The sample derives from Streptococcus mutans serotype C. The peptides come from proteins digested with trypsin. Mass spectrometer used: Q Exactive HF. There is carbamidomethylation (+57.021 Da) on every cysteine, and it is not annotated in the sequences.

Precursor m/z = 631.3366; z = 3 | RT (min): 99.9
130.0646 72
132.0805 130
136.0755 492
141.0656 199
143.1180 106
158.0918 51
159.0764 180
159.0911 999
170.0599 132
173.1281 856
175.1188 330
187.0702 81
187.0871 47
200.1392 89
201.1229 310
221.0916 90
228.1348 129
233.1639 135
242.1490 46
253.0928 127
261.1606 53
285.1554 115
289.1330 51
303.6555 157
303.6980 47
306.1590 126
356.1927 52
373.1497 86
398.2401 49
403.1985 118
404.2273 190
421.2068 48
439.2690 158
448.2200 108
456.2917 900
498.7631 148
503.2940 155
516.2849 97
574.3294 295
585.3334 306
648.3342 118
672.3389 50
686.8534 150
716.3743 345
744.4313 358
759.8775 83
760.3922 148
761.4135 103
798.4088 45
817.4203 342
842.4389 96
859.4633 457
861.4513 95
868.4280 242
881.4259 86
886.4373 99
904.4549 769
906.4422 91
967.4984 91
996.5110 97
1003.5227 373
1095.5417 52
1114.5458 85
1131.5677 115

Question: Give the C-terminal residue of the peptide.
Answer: It is arginine (R).

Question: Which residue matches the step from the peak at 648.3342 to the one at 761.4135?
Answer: The gap equals 113.0793 and corresponds to leucine or isoleucine (L/I), which has a residue mass of 113.0841.

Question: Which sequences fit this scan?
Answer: SLYGLNLQVSTMEPALR
Confidence in the match: 0.99

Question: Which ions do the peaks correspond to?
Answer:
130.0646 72 ?
132.0805 130 ?
136.0755 492 immonium Y
141.0656 199 ?
143.1180 106 ?
158.0918 51 y1-NH3
159.0764 180 ?
159.0911 999 ?
170.0599 132 ?
173.1281 856 a2
175.1188 330 y1
187.0702 81 ?
187.0871 47 ?
200.1392 89 internal-LN-CO
201.1229 310 b2
221.0916 90 internal-YG
228.1348 129 internal-LN
233.1639 135 ?
242.1490 46 internal-LQ
253.0928 127 ?
261.1606 53 ?
285.1554 115 internal-GLN
289.1330 51 ?
303.6555 157 ?
303.6980 47 ?
306.1590 126 ?
356.1927 52 internal-NLQ
373.1497 86 ?
398.2401 49 internal-GLNL
403.1985 118 b4-H2O
404.2273 190 ?
421.2068 48 b4
439.2690 158 y4-NH3
448.2200 108 internal-YGLN
456.2917 900 y4
498.7631 148 ?
503.2940 155 ?
516.2849 97 b5-H2O
574.3294 295 ?
585.3334 306 y5
648.3342 118 b6
672.3389 50 ?
686.8534 150 ?
716.3743 345 y6
744.4313 358 ?
759.8775 83 ?
760.3922 148 ?
761.4135 103 b7
798.4088 45 ?
817.4203 342 y7
842.4389 96 ?
859.4633 457 ?
861.4513 95 ?
868.4280 242 ?
881.4259 86 ?
886.4373 99 y8-H2O
904.4549 769 y8
906.4422 91 ?
967.4984 91 ?
996.5110 97 ?
1003.5227 373 y9
1095.5417 52 ?
1114.5458 85 y10-NH3
1131.5677 115 ?

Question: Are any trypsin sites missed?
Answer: No site was missed.

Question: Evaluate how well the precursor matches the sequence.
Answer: m/z calculated: 631.3364. Resulting error: +0.3 ppm.